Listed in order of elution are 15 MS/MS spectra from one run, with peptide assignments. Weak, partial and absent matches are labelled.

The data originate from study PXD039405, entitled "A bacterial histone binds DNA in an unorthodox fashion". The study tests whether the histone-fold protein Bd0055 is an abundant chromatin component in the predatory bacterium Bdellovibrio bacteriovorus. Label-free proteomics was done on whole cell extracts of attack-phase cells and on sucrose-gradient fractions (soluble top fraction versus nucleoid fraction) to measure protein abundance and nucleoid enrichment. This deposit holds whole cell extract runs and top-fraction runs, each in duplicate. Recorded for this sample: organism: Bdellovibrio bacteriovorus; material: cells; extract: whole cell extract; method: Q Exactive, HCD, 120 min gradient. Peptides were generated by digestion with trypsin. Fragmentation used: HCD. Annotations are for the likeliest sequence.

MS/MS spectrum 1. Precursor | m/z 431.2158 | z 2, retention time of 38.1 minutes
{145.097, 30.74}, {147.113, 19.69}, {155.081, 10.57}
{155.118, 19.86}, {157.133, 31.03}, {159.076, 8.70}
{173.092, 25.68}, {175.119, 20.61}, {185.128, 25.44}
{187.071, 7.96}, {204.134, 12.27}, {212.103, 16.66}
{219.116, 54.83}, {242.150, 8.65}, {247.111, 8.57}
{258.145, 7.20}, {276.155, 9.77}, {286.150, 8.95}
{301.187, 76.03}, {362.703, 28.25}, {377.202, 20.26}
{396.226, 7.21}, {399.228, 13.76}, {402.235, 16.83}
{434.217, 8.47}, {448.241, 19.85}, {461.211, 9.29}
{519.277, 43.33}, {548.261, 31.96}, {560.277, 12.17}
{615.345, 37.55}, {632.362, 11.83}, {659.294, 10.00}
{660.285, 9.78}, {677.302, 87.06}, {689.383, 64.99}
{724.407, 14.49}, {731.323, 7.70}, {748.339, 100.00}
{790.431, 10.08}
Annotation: {"y_1": 175.119, "y_3": 434.217, "y_4": 548.261, "y_5": 677.302, "y_6": 748.339, "b_2": 185.128, "y_2-NH3": 286.150, "y_5-H2O": 659.294, "a_2": 157.133}
Possible peptides:
1. IAENMQR (prob. 0.99)
Elemental formula: C34H60N12O12S
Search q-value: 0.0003
Neutral mass: 860.417 Da
Another precursor seems to contribute: ATGLAATEK [z=2] - y_1 147.113, b_2 173.092, y_2 276.155, y_3 377.202, y_4 448.241, y_5 519.277, y_6 632.362, y_7 689.383, y_8 790.431

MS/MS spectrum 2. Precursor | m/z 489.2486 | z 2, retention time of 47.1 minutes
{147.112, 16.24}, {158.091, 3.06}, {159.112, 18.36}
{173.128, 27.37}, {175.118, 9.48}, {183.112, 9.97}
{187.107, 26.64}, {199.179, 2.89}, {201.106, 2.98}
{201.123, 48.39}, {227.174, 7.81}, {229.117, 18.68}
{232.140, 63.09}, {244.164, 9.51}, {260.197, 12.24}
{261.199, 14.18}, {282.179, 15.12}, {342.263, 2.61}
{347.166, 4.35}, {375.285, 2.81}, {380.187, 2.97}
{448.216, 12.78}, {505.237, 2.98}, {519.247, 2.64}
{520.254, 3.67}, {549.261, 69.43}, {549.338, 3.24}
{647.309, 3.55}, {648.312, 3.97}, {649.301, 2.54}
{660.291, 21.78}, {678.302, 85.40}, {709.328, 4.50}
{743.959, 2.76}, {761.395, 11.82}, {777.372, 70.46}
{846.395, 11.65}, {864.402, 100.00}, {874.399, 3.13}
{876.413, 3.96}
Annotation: {"y_1": 175.118, "y_2": 232.140, "y_3": 347.166, "y_4": 448.216, "y_5": 549.261, "y_6": 678.302, "y_7": 777.372, "y_8": 864.402, "b_2": 201.123, "y_1-NH3": 158.091, "y_6-H2O": 660.291, "y_7-H2O++": 380.187, "y_8-H2O": 846.395, "b_2-H2O": 183.112, "b_3-H2O": 282.179, "a_2": 173.128, "internal SV-CO": 159.112, "internal SV": 187.107, "internal VE": 229.117}
Possible peptides:
1. ISVETTDGR (prob. 0.99)
Elemental formula: C39H68N12O17
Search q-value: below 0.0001
Neutral mass: 976.483 Da

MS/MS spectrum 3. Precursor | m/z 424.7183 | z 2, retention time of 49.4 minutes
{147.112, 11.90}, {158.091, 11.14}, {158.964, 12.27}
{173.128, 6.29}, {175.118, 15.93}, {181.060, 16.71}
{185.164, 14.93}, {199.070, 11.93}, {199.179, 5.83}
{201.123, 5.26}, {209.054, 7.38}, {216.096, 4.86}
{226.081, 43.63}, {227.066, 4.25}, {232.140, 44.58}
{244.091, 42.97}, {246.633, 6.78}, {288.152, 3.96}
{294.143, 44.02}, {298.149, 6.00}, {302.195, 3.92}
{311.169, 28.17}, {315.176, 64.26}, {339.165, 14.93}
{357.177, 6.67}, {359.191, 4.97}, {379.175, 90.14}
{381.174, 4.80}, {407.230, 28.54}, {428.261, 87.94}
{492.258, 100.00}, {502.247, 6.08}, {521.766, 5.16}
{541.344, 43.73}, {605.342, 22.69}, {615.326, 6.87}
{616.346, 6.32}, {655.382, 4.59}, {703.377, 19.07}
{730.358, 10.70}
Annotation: {"y_1": 175.118, "y_2": 232.140, "y_3": 379.175, "y_4": 492.258, "y_4++": 246.633, "y_5": 605.342, "b_2": 244.091, "b_3": 357.177, "y_1-NH3": 158.091, "y_3-CH4SO": 315.176, "y_4-CH4SO": 428.261, "y_5-CH4SO": 541.344, "y_6-CH4SO": 655.382, "b_2-H2O": 226.081, "b_2-NH3": 227.066, "b_3-H2O": 339.165, "a_2": 216.096}
Possible peptides:
1. ENIIM[Oxidation]GR (prob. 0.99)
Elemental formula: C34H61N11O12S
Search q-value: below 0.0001
Neutral mass: 847.422 Da

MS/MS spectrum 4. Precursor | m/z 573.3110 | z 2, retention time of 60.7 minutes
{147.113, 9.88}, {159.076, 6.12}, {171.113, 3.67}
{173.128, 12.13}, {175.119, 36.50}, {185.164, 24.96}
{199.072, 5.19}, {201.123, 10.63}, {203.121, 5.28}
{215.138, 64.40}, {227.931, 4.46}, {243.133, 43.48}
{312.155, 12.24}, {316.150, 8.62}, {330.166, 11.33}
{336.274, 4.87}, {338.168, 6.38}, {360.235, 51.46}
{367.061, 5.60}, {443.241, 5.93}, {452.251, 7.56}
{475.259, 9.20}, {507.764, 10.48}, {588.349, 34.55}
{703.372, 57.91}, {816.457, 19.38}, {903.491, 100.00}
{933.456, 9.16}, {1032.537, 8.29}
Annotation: {"y_1": 175.119, "y_3": 360.235, "y_4": 475.259, "y_5": 588.349, "y_6": 703.372, "y_7": 816.457, "y_8": 903.491, "y_8++": 452.251, "y_9": 1032.537, "b_2": 243.133, "b_3": 330.166, "y_8-H2O++": 443.241, "y_9-H2O++": 507.764, "b_3-H2O": 312.155, "a_2": 215.138, "internal SL-CO": 173.128, "internal SL": 201.123, "internal SLD": 316.150}
Possible peptides:
1. LESLDLDGKR (prob. 0.99)
Elemental formula: C48H84N14O18
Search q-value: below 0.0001
Neutral mass: 1144.607 Da

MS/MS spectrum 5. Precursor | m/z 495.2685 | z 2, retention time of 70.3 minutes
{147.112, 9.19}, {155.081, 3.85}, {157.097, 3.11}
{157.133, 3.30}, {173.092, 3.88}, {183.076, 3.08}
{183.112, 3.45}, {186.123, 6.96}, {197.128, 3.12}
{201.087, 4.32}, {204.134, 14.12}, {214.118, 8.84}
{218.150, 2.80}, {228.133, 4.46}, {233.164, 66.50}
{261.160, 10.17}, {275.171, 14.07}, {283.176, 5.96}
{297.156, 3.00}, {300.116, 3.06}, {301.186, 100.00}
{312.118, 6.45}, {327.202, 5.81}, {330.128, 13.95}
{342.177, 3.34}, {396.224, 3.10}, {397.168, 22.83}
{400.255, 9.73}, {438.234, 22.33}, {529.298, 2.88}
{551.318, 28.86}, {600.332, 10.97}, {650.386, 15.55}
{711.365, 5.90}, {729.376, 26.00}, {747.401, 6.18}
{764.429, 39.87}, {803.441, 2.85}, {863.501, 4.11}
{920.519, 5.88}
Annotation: {"y_1": 147.112, "y_2": 204.134, "y_3": 301.186, "y_4": 400.255, "y_5": 529.298, "y_6": 600.332, "y_7": 729.376, "b_2": 261.160, "y_2-H2O": 186.123, "y_3-H2O": 283.176, "y_7-H2O": 711.365, "a_2": 233.164, "internal PG": 155.081, "internal EA-CO": 173.092, "internal EA-H2O": 183.076, "internal VP": 197.128, "internal EA": 201.087, "internal EAE-H2O": 312.118, "internal EAE": 330.128}
Possible peptides:
1. FIEAEVPGK (prob. 0.99)
Elemental formula: C46H72N10O14
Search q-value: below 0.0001
Neutral mass: 988.522 Da

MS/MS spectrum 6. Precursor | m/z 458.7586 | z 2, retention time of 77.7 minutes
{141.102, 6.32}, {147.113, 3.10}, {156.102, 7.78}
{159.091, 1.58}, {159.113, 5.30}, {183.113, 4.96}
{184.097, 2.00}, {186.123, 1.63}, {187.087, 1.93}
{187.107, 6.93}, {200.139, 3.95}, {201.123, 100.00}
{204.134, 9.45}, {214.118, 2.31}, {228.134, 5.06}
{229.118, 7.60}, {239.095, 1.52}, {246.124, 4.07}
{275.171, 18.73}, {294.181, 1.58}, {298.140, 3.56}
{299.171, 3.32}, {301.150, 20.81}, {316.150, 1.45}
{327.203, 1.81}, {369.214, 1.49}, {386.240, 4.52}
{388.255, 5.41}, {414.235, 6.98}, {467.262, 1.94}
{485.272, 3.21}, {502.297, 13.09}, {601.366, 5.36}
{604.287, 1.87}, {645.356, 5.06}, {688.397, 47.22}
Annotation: {"y_1": 147.113, "y_2": 204.134, "y_3": 275.171, "y_4": 388.255, "y_5": 502.297, "y_6": 601.366, "y_7": 688.397, "b_2": 229.118, "b_3": 316.150, "y_2-H2O": 186.123, "y_2-NH3": 187.107, "y_5-NH3": 485.272, "b_3-H2O": 298.140, "a_2": 201.123, "internal NI-CO": 200.139, "internal VN": 214.118, "internal NI": 228.134, "internal NIA": 299.171, "internal SVN": 301.150, "internal VNI": 327.203, "internal ISVN": 414.235}
Possible peptides:
1. DISVNIAGK (prob. 0.99)
Elemental formula: C39H69N11O14
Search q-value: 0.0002
Neutral mass: 915.503 Da

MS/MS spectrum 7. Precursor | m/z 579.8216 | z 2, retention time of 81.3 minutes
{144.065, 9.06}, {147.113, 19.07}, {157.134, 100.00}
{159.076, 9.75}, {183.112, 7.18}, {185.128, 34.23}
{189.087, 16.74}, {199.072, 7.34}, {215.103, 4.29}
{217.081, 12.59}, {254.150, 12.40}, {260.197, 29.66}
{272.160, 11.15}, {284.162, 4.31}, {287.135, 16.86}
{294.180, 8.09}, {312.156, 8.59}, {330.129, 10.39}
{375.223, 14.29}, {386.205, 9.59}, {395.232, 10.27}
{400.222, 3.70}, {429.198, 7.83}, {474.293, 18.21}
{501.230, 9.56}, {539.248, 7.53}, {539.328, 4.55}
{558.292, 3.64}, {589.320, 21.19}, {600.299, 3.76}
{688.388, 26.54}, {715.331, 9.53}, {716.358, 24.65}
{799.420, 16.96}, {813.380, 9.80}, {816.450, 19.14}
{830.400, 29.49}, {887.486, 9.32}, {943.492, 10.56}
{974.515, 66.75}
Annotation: {"y_1": 147.113, "y_2": 260.197, "y_3": 375.223, "y_4": 474.293, "y_5": 589.320, "y_6": 688.388, "y_7": 816.450, "y_8": 887.486, "y_9": 974.515, "b_2": 185.128, "b_3": 272.160, "y_7-NH3": 799.420, "b_3-H2O": 254.150, "a_2": 157.134, "internal SA": 159.076, "internal VD": 215.103, "internal SAQ": 287.135, "internal DVD": 330.129, "internal SAQV": 386.205, "internal ISAQ": 400.222, "internal VDVD": 429.198}
Possible peptides:
1. AISAQVDVDIK (prob. 0.99)
Elemental formula: C50H87N13O18
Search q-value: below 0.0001
Neutral mass: 1157.629 Da
Another precursor seems to contribute: DTINGTYTFK [z=2] - b_2 217.081, y_2 294.180, y_3 395.232, b_5 501.230, y_4 558.292, y_6 716.358, y_7 830.400, y_8 943.492

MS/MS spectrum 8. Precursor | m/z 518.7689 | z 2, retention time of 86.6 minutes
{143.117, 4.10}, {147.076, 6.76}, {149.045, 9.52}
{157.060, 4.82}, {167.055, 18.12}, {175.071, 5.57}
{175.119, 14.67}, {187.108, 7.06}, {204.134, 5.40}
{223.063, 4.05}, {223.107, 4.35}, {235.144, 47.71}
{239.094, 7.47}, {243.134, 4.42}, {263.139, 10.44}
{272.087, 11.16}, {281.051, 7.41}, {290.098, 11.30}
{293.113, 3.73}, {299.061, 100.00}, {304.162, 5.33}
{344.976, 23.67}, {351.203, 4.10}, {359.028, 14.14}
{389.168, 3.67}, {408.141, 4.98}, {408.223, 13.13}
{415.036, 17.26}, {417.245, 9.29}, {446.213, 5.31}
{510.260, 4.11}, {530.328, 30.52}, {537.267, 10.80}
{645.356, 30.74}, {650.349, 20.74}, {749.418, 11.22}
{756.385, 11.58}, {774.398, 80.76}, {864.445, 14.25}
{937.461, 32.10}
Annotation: {"y_1": 175.119, "y_2": 304.162, "y_3": 417.245, "y_4": 530.328, "y_5": 645.356, "y_6": 774.398, "y_7": 937.461, "b_2": 263.139, "y_6-H2O": 756.385, "a_2": 235.144, "parent-NH3++": 510.260, "internal LE": 243.134, "internal YE": 293.113, "internal YED": 408.141}
Possible peptides:
1. VYEDLLER (prob. 0.99)
Elemental formula: C46H73N11O16
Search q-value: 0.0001
Neutral mass: 1035.523 Da
Another precursor seems to contribute: SSDVLEGFGK [z=2] - b_2 175.071, y_2 204.134, b_3 290.098, y_3 351.203, b_4 389.168, y_4 408.223, y_5 537.267, y_6 650.349, y_7 749.418, y_8 864.445

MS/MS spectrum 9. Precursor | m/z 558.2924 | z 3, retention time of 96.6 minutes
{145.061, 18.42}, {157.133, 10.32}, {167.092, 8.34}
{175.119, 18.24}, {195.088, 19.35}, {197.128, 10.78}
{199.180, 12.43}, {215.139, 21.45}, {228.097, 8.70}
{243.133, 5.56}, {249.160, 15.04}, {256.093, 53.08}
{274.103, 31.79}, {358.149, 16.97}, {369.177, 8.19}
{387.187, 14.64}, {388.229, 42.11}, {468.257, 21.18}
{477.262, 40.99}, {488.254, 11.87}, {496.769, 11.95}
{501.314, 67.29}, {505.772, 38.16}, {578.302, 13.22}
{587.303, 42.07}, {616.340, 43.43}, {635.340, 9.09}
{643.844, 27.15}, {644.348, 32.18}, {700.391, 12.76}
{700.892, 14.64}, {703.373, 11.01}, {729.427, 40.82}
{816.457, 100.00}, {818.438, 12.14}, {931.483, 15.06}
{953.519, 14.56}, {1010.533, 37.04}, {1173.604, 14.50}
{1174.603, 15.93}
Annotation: {"y_1": 175.119, "y_4": 388.229, "y_5": 501.314, "y_6": 616.340, "y_7": 729.427, "y_8": 816.457, "y_9": 953.519, "y_9++": 477.262, "y_10": 1010.533, "y_10++": 505.772, "y_11": 1173.604, "y_11++": 587.303, "y_12++": 643.844, "y_13++": 700.391, "b_2": 145.061, "b_3": 274.103, "b_4": 387.187, "y_9-H2O++": 468.257, "y_10-H2O++": 496.769, "y_11-H2O++": 578.302, "b_3-H2O": 256.093, "b_4-H2O": 369.177, "internal GH-CO": 167.092, "internal GH": 195.088, "internal EI-CO": 215.139, "internal EI": 243.133, "internal YGH": 358.149, "y_12++ isotope": 644.348, "y_13++ isotope": 700.892, "y_11 isotope": 1174.603}
Possible peptides:
1. GSEILYGHSLDIGGVR (prob. 0.99)
Elemental formula: C73H117N21O24
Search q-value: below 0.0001
Neutral mass: 1671.855 Da

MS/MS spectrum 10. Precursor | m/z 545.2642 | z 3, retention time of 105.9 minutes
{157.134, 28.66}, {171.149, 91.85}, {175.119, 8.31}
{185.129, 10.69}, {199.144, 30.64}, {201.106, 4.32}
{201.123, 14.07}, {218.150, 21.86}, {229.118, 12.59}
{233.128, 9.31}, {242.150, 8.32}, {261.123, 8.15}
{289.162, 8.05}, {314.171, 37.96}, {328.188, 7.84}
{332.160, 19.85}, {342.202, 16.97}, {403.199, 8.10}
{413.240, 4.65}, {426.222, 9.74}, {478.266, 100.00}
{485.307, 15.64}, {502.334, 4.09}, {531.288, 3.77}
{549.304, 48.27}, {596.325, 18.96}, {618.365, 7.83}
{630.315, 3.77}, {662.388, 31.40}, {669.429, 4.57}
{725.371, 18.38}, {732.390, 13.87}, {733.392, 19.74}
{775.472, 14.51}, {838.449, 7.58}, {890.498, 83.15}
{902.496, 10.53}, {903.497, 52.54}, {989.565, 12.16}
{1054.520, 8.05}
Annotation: {"y_1": 175.119, "y_2": 289.162, "y_3": 426.222, "y_5": 596.325, "y_6": 725.371, "y_7": 838.449, "y_9": 1054.520}
Possible peptides:
1. FPMGFSELEGIHNR (prob. 0.90)
Elemental formula: C73H108N20O21S
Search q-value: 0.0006
Neutral mass: 1632.771 Da

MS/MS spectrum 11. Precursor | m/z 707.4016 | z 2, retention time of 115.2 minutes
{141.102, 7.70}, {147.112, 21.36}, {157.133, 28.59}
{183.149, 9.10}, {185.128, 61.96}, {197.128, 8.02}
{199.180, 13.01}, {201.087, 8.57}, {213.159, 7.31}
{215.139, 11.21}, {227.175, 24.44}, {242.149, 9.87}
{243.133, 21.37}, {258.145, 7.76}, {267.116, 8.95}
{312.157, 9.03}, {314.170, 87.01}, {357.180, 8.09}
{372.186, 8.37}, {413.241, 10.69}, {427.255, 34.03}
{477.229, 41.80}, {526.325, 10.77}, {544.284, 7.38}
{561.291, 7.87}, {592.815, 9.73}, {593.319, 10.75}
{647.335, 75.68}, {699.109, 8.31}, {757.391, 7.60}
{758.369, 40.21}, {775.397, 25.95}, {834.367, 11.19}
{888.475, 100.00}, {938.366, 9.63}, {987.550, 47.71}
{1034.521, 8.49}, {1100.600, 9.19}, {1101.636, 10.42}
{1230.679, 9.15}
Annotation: {"y_1": 147.112, "y_4": 477.229, "y_6": 647.335, "y_7": 775.397, "y_8": 888.475, "y_9": 987.550, "b_2": 185.128, "b_3": 314.170, "b_4": 427.255, "b_5": 526.325, "y_3-H2O": 372.186, "y_7-H2O": 757.391, "y_7-NH3": 758.369, "a_2": 157.133, "internal AE": 201.087, "internal LV": 213.159, "internal EL-CO": 215.139, "internal LQ": 242.149, "internal EL": 243.133, "internal GLS": 258.145, "internal AELV": 413.241}
Possible peptides:
1. LAELVLQGLSQDK (prob. 0.99)
Elemental formula: C62H108N16O21
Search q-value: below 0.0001
Neutral mass: 1412.789 Da

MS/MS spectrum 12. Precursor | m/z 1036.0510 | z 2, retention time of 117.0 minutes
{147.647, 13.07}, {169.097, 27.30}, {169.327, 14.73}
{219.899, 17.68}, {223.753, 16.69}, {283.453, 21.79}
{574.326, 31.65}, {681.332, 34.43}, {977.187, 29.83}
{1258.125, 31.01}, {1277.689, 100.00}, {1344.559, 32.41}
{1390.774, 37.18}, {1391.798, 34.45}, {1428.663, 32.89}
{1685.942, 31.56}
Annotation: {"y_6": 574.326, "y_13": 1277.689, "y_14": 1390.774, "b_8": 681.332}
Possible peptides:
1. ASVAAGHSIGEYAALVAAGVTR (prob. 0.60)
2. none of these (prob. 0.40)
Neutral mass: 2070.087 Da

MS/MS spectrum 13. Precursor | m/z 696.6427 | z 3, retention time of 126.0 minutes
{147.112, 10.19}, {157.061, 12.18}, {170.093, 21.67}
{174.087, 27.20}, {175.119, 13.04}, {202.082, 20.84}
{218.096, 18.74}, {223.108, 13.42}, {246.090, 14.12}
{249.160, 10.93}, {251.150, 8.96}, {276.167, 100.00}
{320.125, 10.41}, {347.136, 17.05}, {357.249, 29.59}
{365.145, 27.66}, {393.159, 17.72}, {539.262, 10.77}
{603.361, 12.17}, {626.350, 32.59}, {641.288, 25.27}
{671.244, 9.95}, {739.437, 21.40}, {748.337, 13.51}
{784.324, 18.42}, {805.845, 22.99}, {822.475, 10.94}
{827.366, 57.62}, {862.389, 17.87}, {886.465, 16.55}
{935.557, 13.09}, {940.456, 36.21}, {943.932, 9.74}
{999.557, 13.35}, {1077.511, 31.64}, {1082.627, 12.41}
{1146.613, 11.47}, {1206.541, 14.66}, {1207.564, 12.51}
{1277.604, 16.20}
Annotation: {"y_1": 175.119, "y_2": 276.167, "y_5": 641.288, "y_6": 827.366, "y_7": 940.456, "y_8": 1077.511, "y_8++": 539.262, "y_9": 1206.541, "y_10": 1277.604, "y_12++": 748.337, "y_13++": 805.845, "y_14++": 862.389, "y_15++": 943.932, "b_2": 202.082, "b_3": 365.145, "b_3-H2O": 347.136, "a_2": 174.087, "internal HL": 251.150}
Possible peptides:
1. NSYLDSMAEHLWSYDTR (prob. 0.99)
Elemental formula: C91H130N24O31S
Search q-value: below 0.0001
Neutral mass: 2086.906 Da
Another precursor seems to contribute: NMFLM[Oxidation]LGPDPLK [z=2] - y_1 147.112, b_2 246.090, y_3 357.249, b_3 393.159, y_6 626.350, y_7 739.437, y_8 886.465, y_9 999.557

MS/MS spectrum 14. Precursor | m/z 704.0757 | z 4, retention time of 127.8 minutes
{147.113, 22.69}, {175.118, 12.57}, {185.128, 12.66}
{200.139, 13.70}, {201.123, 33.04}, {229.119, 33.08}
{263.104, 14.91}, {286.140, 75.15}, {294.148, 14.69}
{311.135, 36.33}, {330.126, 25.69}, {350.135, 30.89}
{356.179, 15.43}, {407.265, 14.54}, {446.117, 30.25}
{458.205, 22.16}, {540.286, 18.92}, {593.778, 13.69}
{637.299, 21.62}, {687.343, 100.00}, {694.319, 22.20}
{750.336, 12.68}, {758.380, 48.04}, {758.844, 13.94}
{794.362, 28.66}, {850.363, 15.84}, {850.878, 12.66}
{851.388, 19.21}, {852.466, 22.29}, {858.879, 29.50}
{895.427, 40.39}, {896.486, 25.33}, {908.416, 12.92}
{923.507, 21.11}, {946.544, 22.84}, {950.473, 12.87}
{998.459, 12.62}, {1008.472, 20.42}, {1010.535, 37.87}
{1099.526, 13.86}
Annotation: {"y_1": 175.118, "y_6": 687.343, "y_7": 758.380, "y_8": 895.427, "y_10": 1099.526, "y_11++": 593.778, "y_12++": 637.299, "y_13++": 694.319, "y_14++": 758.844, "y_15++": 794.362, "y_16++": 858.879, "y_17++": 908.416, "b_7": 851.388, "b_8": 998.459, "y_14-NH3++": 750.336, "y_16-NH3++": 850.363, "b_3-H2O": 311.135, "b_4-H2O": 458.205, "internal VE-CO": 201.123, "internal VE": 229.119, "internal FD": 263.104, "internal EAE": 330.126}
Possible peptides:
1. EAQFLFDFVEAENSSGFHAPQESAR (prob. 0.99)
Elemental formula: C125H177N33O42
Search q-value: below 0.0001
Neutral mass: 2812.274 Da

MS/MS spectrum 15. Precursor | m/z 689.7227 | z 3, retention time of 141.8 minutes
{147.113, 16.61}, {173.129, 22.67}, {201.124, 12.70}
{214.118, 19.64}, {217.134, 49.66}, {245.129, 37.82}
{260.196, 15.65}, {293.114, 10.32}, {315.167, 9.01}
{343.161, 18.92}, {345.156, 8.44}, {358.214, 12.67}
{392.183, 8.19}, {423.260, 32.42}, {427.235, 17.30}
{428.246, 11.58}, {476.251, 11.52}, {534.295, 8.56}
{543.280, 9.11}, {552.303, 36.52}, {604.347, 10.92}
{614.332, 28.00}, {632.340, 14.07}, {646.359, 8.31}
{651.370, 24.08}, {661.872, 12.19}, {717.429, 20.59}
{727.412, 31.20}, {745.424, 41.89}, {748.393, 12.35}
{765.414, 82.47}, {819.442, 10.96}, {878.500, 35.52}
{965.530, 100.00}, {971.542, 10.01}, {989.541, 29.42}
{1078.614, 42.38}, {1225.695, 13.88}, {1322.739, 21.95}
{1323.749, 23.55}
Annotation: {"y_1": 147.113, "y_2": 260.196, "y_3": 423.260, "y_4": 552.303, "y_5": 651.370, "y_6": 765.414, "y_7": 878.500, "y_8": 965.530, "y_9": 1078.614, "y_11": 1322.739, "y_11++": 661.872, "b_7": 632.340, "b_8": 745.424, "b_10": 989.541, "y_4-H2O": 534.295, "y_6-NH3": 748.393, "b_7-H2O": 614.332, "b_8-H2O": 727.412, "b_10-H2O": 971.542, "a_7": 604.347, "a_8": 717.429, "internal LS-CO": 173.129, "internal LS": 201.124, "internal NV": 214.118, "internal PF-CO": 217.134, "internal PF": 245.129, "internal EY": 293.114, "internal SLN": 315.167, "internal NVE": 343.161, "internal LPF": 358.214, "internal VEY": 392.183, "y_11 isotope": 1323.749}
Possible peptides:
1. LGVGFTGLPFLSLNVEYLK (prob. 0.99)
Elemental formula: C100H155N21O26
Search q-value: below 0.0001
Neutral mass: 2066.146 Da